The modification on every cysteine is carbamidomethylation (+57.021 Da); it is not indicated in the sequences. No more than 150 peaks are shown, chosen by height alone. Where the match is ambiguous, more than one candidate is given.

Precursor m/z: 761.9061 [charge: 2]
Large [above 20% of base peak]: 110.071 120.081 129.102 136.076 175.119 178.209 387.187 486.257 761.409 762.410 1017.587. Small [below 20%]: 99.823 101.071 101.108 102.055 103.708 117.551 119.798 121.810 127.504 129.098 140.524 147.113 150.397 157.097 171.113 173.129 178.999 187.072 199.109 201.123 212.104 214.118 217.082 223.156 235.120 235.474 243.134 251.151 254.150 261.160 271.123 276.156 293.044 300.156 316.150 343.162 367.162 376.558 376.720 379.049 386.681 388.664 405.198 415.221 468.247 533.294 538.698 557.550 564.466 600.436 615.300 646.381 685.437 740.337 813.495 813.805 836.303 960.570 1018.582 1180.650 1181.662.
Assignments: nothing assigned
Proposed peptide: no confident match

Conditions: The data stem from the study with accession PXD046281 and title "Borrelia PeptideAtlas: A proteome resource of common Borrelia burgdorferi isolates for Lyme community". Organism(s): Borreliella burgdorferi. Sample conditions: run type: fraction series; strain: B31-5A4; extract: total proteome, high pH reversed-phase fractionation; fraction: fraction 7.